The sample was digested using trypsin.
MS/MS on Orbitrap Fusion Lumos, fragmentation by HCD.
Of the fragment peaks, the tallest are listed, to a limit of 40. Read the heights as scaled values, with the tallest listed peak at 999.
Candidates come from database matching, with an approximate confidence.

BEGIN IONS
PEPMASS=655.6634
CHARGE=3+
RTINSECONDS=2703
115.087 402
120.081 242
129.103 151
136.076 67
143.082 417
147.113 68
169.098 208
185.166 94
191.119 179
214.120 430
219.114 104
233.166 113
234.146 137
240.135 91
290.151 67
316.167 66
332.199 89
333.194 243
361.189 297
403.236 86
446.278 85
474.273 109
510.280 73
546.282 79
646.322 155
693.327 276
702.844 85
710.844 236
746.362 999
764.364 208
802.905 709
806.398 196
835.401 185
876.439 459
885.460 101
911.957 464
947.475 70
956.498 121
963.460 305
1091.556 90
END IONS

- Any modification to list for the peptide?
  Yes. What should be reported: carbamidomethylation on C16.

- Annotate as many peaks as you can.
  147.113: y1 +K
234.146: y2 +S
693.327: y6
764.364: y7 +A
835.401: y8 +A
963.460: y10 +GA
1091.556: y11 +K
546.282: y11 2+
646.322: y13 2+ +AE
710.844: y14 2+ +E
746.362: y15 2+ +A
802.905: y16 2+ +I
876.439: y17 2+ +F
911.957: y18 2+ +A
947.475: y19 2+ +A
143.082: b2 +AA
214.120: b3 +A
361.189: b4 +F
474.273: b5 +I
129.103: y1-H2O
115.087: a2
333.194: a4
446.278: a5
191.119: int AF-CO
219.114: int AF
290.151: int AAF
332.199: int AFI
403.236: int AAFI
120.081: Imm-F

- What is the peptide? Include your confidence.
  {"AAAFIAEAEKGAAAGC[+57.0215]ELSK": "confident"}

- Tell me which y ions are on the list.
  y1, y2, y6, y7, y8, y10, y11, y13, y14, y15, y16, y17, y18 and y19.

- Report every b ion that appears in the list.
  b2, b3, b4 and b5.

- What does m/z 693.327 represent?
  The ion y6 gives the peak at m/z 693.327; it corresponds to the last 6 residues (GCELSK), charge 1+.

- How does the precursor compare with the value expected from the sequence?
  The theoretical value, m/z 655.6631, yields a relative error of +0.5 ppm.